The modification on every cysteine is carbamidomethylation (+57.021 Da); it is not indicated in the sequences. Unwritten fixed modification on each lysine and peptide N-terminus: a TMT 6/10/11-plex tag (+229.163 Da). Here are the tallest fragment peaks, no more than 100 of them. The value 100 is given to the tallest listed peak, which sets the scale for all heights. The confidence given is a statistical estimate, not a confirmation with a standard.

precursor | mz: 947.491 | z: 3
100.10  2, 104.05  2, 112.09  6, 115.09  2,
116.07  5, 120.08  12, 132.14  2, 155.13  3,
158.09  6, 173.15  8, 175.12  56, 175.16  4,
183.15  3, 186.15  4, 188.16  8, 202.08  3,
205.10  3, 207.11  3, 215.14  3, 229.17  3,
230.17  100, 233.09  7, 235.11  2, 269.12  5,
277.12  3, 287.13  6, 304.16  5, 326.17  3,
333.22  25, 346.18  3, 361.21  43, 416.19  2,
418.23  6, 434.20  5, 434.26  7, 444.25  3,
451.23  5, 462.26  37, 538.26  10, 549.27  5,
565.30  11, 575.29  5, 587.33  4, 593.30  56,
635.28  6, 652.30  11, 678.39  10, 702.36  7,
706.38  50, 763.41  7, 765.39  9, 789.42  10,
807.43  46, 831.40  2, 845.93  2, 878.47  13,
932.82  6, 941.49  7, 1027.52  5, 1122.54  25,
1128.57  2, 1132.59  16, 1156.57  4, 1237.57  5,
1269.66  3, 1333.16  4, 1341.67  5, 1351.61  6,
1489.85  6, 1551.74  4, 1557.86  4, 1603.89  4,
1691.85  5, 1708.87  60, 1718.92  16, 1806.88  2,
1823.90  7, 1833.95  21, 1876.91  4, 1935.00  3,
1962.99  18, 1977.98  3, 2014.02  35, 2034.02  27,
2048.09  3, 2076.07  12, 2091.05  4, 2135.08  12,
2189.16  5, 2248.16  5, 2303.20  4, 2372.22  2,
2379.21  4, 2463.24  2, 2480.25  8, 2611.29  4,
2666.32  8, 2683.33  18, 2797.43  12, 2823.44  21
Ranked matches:
1. MTMITPIDKNDDELLNSFER: 99%
Mods: only the fixed ones | Chemical formula: C117[13C]8H204N28[15N]2O40S2 | Intensity explained: 80% | Backbone bonds with an ion: 18 of 19 | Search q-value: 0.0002 | Order not shown by the fragments: P6-I7
Assignments:
  104.05 immonium M
  112.09 immonium R-NH3
  120.08 immonium F
  158.09 y1-NH3+
  175.12 y1+
  202.08 int NS
  205.10 int TM-CO
  207.11 int SF-CO
  215.14 int IT
  230.17 intact tag
  233.09 int TM
  235.11 int SF
  277.12 int FE
  287.13 y2-NH3+
  304.16 y2+
  326.17 int PID
  333.22 a1+
  346.18 int TMI
  361.21 b1+
  434.20 y3-NH3+
  434.26 a2+
  444.25 b2-H2O+
  451.23 y3+
  462.26 b2+
  538.26 y4+
  565.30 a3+
  575.29 b3-H2O+
  587.33 int DKN
  593.30 b3+
  635.28 y5-NH3+
  652.30 y5+
  678.39 a4+
  702.36 int DKND
  706.38 b4+
  765.39 y6+
  789.42 b5-H2O+
  807.43 b5+
  845.93 y12-H2O++
  878.47 y7+
  941.49 precursor-H2O+++
  1122.54 y9+
  1132.59 b8+
  1237.57 y10+
  1351.61 y11+
  1489.85 b9+
  1603.89 b10+
  1691.85 y12-NH3+
  1708.87 y12+
  1718.92 b11+
  1806.88 y13-NH3+
  1823.90 y13+
  1833.95 b12+
  1935.00 a13+
  1962.99 b13+
  2034.02 y15+
  2048.09 a14+
  2076.07 b14+
  2135.08 y16+
  2189.16 b15+
  2248.16 y17+
  2303.20 b16+
  2372.22 b17-H2O+
  2379.21 y18+
  2463.24 y19-NH3+
  2480.25 y19+

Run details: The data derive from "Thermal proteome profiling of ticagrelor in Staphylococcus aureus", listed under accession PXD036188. Sample organism: Staphylococcus aureus. Sample details: tmt mix: ticagrelor doses and temperatures (2D thermal proteome profiling). Enzyme used for proteolysis: trypsin. The experiment used Q Exactive as its mass spectrometer.